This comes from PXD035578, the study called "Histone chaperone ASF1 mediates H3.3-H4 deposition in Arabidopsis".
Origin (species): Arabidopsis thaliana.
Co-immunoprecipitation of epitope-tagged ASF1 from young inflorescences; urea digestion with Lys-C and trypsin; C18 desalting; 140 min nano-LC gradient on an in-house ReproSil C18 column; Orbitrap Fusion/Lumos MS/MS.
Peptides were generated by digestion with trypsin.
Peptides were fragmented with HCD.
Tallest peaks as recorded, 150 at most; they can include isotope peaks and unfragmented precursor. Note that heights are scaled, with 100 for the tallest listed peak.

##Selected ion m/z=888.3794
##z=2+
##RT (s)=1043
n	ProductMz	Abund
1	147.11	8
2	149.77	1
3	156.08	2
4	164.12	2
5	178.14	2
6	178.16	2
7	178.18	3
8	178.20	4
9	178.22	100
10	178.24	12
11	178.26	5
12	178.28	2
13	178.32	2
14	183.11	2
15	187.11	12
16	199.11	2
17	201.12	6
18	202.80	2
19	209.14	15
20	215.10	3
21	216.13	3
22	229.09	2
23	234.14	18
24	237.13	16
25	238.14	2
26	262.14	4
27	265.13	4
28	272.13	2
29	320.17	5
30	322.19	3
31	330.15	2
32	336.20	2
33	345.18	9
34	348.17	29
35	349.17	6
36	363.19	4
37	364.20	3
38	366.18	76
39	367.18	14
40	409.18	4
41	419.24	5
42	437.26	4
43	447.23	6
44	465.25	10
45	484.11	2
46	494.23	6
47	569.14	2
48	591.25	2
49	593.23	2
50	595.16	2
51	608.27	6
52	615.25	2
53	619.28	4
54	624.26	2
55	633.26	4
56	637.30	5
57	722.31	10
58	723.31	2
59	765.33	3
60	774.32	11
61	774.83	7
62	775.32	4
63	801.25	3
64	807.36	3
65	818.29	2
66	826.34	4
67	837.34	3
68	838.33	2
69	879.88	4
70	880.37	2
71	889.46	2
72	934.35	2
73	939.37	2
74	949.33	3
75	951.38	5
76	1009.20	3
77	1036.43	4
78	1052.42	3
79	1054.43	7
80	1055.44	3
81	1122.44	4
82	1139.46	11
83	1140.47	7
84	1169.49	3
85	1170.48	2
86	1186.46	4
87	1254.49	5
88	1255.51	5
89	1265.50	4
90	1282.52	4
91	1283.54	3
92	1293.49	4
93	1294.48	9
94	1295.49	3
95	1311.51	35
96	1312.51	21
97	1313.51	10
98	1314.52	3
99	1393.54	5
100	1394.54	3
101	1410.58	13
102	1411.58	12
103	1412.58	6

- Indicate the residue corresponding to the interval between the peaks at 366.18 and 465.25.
  Measured gap 99.07 versus residue mass 99.07: a match to valine (V).

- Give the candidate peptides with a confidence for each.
  EVHVGDSTNDNNMESK
Confidence in the match: secure

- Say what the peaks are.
  147.11 [y1] | 201.12 [a2] | 209.14 [int. VH-CO] | 216.13 [y2-H2O] | 229.09 [int. NN] | 234.14 [y2] | 237.13 [int. VH] | 238.14 [int. VH 13C] | 272.13 [int. VGD] | 336.20 [int. VHV] | 345.18 [y3-H2O] | 348.17 [b3-H2O] | 349.17 [b3-H2O 13C] | 363.19 [y3] | 366.18 [b3] | 367.18 [b3 13C] | 409.18 [int. HVGD] | 447.23 [b4-H2O] | 465.25 [b4] | 494.23 [y4] | 591.25 [y5-NH3] | 608.27 [y5] | 619.28 [b6-H2O] | 633.26 [b12-NH3^2+] | 637.30 [b6] | 722.31 [y6] | 723.31 [y6 13C] | 774.32 [y14^2+] | 774.83 [y14^2+ 13C] | 807.36 [b8-H2O] | 837.34 [y7] | 934.35 [y8-NH3] | 951.38 [y8] | 1036.43 [b10-H2O] | 1052.42 [y9] | 1054.43 [b10] | 1055.44 [b10 13C] | 1122.44 [y10-NH3] | 1139.46 [y10] | 1254.49 [y11] | 1255.51 [y11 13C] | 1265.50 [b12-NH3] | 1282.52 [b12] | 1293.49 [y12-H2O] | 1294.48 [y12-NH3] | 1295.49 [y12-NH3 13C] | 1311.51 [y12] | 1312.51 [y12 13C] | 1313.51 [y12 13C2] | 1314.52 [y12 13C3] | 1393.54 [y13-NH3] | 1394.54 [y13-NH3 13C] | 1410.58 [y13] | 1411.58 [y13 13C] | 1412.58 [y13 13C2]

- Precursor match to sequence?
  Computed m/z 888.3787, giving +0.8 ppm error.

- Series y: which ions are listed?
  y1, y2, y3, y4, y5, y6, y7, y8, y9, y10, y11, y12, y13 and y14.